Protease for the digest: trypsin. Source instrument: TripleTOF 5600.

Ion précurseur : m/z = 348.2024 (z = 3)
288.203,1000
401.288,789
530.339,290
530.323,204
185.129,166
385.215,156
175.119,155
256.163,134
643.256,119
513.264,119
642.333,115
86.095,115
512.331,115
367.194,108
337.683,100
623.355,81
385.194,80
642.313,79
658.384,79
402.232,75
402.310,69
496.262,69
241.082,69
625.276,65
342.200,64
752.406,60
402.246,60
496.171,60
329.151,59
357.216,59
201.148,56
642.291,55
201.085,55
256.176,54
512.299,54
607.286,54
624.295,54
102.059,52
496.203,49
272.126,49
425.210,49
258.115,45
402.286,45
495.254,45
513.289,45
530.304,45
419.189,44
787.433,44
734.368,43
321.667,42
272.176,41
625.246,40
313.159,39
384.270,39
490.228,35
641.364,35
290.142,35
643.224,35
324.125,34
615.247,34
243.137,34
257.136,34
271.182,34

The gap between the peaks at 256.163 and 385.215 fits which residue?
Spacing 129.052 -> glutamate (E), residue mass 129.043.

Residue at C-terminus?
It is arginine (R).

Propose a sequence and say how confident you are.
LAAEQELIR
Estimated confidence: high, 99%
Close rivals: -

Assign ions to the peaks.
imm L/I 86.095, y1 175.119, b2 185.129, y3^2 201.148, b3 256.163, y2-NH3 271.182, int. AAE 272.126, y2 288.203, precursor-H2O^3 342.200, a4 357.216, b4-H2O 367.194, b4 385.215, y3 401.288, b5-H2O 495.254, b5 513.264, y4 530.323, b6-H2O 624.295, b6-NH3 625.276, y5-NH3 641.364, b6 642.313, y5 658.384, y6 787.433

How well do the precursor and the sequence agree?
The calculated m/z is 348.2012, so the error is +3.4 ppm.